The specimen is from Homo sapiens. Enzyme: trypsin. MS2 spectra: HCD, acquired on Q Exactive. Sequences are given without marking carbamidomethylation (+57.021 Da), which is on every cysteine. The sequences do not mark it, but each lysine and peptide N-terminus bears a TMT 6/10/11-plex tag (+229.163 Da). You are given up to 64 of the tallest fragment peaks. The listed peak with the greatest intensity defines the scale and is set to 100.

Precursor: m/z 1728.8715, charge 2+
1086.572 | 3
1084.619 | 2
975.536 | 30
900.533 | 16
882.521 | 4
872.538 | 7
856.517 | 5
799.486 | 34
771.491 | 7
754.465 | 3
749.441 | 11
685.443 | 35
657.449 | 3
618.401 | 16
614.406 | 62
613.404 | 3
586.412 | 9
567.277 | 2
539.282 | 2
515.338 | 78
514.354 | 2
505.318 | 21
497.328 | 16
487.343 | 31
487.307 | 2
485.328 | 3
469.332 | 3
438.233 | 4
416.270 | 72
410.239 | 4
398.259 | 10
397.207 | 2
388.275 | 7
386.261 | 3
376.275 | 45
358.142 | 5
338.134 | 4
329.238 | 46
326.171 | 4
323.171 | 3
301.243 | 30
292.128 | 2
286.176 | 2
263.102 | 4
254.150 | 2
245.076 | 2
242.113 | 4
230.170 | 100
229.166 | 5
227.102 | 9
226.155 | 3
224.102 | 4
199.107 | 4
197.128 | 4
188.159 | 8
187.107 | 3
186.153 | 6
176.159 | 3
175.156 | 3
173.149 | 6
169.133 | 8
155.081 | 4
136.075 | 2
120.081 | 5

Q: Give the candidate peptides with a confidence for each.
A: VSVVANTPSGPVEAFDFDEYQPEMLEK
Reliability: 0.99
Lower-ranked matches: n/a

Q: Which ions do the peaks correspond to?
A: y1 376.275, y2 505.318, y3 618.401, y4 749.441, y6 975.536, b1 329.238, b2 416.270, b3 515.338, b4 614.406, b5 685.443, b6 799.486, b7 900.533, b9 1084.619, y2-H2O 487.307, y7-NH3 1086.572, b2-H2O 398.259, b3-H2O 497.328, b7-H2O 882.521, a1 301.243, a2 388.275, a3 487.343, a4 586.412, a5 657.449, a6 771.491, a7 872.538, GP internal 155.081, PV-CO internal 169.133, SV internal 187.107, PV internal 197.128, TP internal 199.107, PSG-H2O internal 224.102, PE internal 227.102, PSG internal 242.113, DE internal 245.076, GPV internal 254.150, FD internal 263.102, SVV internal 286.176, YQ internal 292.128, PVE internal 326.171, PEM internal 358.142, PVEA internal 397.207, PSGPV internal 438.233, PSGPVE internal 567.277, Imm-F 120.081, Imm-Y 136.075, whole tag 230.170

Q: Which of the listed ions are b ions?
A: b1, b2, b3, b4, b5, b6, b7 and b9.